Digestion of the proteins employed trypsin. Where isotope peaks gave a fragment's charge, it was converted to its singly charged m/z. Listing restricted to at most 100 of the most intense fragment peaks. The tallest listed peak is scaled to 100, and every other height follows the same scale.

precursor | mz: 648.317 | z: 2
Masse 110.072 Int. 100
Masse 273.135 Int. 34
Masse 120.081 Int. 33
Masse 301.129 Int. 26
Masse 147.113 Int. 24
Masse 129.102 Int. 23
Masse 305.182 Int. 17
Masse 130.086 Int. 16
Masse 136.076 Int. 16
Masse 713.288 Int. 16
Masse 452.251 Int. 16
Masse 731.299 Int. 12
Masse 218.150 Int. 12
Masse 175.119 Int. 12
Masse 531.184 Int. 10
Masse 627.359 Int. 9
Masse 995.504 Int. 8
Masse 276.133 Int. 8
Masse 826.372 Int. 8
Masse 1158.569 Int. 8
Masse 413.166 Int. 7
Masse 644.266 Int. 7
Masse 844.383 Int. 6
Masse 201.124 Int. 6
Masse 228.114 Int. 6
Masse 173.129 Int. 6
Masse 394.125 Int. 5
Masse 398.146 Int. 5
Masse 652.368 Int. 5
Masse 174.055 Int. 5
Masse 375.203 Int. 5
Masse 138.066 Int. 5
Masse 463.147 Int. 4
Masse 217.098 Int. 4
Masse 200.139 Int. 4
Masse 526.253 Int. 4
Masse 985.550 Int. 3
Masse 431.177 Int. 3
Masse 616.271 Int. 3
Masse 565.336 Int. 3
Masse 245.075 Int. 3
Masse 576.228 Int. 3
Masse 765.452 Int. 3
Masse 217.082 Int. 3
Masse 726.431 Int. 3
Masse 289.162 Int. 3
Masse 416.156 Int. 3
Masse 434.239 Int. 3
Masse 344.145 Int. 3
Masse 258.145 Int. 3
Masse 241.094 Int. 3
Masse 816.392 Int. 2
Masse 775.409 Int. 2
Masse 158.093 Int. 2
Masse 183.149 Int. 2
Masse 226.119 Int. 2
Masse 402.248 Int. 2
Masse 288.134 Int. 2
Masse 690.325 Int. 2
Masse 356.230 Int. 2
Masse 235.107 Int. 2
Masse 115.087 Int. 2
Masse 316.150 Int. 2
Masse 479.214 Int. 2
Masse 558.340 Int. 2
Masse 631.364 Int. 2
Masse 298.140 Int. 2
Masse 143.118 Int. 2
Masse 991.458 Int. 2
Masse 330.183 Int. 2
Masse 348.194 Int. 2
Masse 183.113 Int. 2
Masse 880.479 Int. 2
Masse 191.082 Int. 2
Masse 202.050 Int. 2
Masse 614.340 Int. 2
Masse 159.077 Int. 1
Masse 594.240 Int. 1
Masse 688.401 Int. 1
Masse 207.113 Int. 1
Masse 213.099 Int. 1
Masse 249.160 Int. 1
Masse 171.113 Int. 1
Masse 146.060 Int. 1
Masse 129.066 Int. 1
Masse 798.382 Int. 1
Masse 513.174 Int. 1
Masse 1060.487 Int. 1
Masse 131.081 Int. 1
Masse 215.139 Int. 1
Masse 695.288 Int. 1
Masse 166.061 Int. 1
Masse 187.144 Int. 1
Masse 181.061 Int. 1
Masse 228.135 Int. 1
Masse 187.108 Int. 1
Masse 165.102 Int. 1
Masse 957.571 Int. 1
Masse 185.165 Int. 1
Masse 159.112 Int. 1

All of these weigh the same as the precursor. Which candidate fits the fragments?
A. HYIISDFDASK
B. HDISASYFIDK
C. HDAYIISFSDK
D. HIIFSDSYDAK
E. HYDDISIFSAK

Choose E, HYDDISIFSAK. b and y ions matched to peaks: 7 for A, 2 for B, 2 for C, 3 for D and 17 for E.

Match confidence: 99%
Ion assignments:
  147.113 y1
  218.150 y2
  305.182 y3
  452.251 y4
  565.336 y5
  652.368 y6
  765.452 y7
  880.479 y8
  995.504 y9
  1158.569 y10
  301.129 b2
  416.156 b3
  531.184 b4
  644.266 b5
  731.299 b6
  844.383 b7
  991.458 b8
  129.102 y1-H2O
  130.086 y1-NH3
  200.139 y2-H2O
  201.124 y2-NH3
  434.239 y4-H2O
  398.146 b3-H2O
  513.174 b4-H2O
  713.288 b6-H2O
  826.372 b7-H2O
  273.135 a2
  616.271 a5
  816.392 a7
  131.081 int. SA-CO
  159.077 int. SA
  207.113 int. FS-CO
  217.098 int. FS-H2O
  235.107 int. FS
  298.140 int. DIS-H2O
  316.150 int. DIS
  330.183 int. SIF-H2O
  344.145 int. DDI
  348.194 int. SIF
  394.125 int. YDD
  431.177 int. DDIS
  110.072 immonium H
  120.081 immonium F
  136.076 immonium Y